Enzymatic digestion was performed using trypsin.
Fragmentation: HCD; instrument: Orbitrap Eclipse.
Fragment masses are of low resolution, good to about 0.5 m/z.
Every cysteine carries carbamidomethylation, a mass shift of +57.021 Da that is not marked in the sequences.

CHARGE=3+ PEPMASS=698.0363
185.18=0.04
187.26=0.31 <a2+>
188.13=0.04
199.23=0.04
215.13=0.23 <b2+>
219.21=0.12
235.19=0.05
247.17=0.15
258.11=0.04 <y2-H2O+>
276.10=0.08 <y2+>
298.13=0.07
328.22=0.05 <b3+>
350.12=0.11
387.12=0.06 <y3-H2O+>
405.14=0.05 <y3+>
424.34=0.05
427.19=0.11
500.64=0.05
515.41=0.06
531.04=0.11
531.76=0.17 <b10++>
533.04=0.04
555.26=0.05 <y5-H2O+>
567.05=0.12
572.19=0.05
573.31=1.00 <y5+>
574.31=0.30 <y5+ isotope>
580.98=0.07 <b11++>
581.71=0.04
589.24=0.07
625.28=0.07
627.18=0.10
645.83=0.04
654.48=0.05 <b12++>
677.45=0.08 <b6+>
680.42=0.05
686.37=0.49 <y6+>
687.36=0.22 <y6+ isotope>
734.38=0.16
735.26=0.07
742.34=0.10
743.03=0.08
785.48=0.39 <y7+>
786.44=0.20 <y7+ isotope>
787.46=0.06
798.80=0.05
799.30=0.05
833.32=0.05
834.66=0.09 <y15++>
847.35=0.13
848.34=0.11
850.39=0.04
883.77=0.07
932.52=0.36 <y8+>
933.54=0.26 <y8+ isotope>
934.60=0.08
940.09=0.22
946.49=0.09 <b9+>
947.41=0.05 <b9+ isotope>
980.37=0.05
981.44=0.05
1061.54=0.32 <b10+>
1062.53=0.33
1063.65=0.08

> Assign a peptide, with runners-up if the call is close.
#1 TILPHDPTADVFVIPAEEK 0.99

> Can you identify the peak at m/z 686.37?
The peak at m/z 686.37 is assigned to y6+, which represents the last 6 residues (IPAEEK), charge 1+.

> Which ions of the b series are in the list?
b2, b3, b6, b9, b10, b11 and b12.